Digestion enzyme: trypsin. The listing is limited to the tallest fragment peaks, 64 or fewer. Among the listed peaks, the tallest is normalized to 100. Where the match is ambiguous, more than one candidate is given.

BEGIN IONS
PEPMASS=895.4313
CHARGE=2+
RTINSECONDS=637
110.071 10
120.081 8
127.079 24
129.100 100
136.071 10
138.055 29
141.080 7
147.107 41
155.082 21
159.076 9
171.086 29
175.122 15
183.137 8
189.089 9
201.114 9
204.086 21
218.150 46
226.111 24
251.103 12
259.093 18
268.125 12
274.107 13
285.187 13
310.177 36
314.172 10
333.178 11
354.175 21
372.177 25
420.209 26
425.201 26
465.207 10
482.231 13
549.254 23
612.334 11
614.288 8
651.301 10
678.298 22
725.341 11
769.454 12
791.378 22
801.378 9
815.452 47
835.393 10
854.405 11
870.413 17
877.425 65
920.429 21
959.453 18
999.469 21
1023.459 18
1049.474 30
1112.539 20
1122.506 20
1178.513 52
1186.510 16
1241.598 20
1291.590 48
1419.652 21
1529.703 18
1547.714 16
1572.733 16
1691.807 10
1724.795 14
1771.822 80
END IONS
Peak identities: 218.150 is y2+; 333.178 is y3+; 354.175 is b3-NH3+; 372.177 is int LEE; 420.209 is y4+; 482.231 is b4-NH3+; 549.254 is y5+; 612.334 is b5+; 678.298 is y6+; 791.378 is y7+; 920.429 is y8+; 999.469 is b8+; 1049.474 is y9+; 1112.539 is b9+; 1178.513 is y10+; 1241.598 is b10+; 1291.590 is y11+; 1419.652 is y12+; 1529.703 is y13-H2O+; 1547.714 is y13+; 1572.733 is b13+
Assignment: KNQQLEEELEESDAK
Est. probability: 0.90
Chemical formula: C73H120N20O32; Calculated mass: 1788.8378 Da; Precursor error: +5.7 ppm; Intensity explained: 36%; Bond coverage: 12 of 14; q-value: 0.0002; Precursor neutral mass: 1788.848 Da